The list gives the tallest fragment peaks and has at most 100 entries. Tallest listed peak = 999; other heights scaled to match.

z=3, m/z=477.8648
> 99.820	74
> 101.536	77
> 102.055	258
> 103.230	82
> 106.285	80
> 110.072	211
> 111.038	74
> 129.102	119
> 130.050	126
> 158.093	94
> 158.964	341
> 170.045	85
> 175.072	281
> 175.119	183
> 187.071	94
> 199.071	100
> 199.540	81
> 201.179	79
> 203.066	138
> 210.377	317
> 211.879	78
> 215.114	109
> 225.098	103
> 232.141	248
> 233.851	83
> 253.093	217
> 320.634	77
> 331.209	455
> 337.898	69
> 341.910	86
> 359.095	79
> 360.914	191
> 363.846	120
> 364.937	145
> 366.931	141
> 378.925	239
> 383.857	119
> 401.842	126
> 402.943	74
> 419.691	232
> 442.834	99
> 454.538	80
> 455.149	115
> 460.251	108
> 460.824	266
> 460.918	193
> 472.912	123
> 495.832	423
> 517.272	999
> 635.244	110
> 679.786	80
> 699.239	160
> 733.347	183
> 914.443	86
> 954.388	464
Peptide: DSDHPM[Oxidation]SEGEVGR - very strong
Mods: oxidation on M6
Mass error: -0.5 ppm
Backbone bonds with an ion: 8 of 12
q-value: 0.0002
Protein match: Methylmalonyl-CoA mutase, large subunit (mut, A0A060HUM7)
Protein positions: 102-114
Precursor neutral mass: 1430.573 Da
Assigned peaks:
517.272 y5
331.209 y3
175.072 a2
102.055 immonium E
232.141 y2
110.072 immonium H
733.347 y7
175.119 y1
699.239 b6
203.066 b2
455.149 b4
635.244 b6-CH4SO
215.114 y2-NH3
460.251 y4
158.093 y1-NH3

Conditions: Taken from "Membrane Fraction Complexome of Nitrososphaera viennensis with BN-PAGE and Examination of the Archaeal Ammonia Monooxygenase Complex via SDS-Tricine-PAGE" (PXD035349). Origin (species): Nitrososphaera viennensis EN76. Sample conditions: strain: EN76; material: membrane fraction; medium: freshwater medium with ammonium chloride and pyruvate; setting: continuous bioreactor culture; extract: n-dodecyl-beta-D-maltoside solubilised membrane proteins, gel bands. Proteins were subjected to digestion with trypsin. Run on Q Exactive HF. Fragment peaks have been charge-reduced to 1+ wherever their charge could be determined.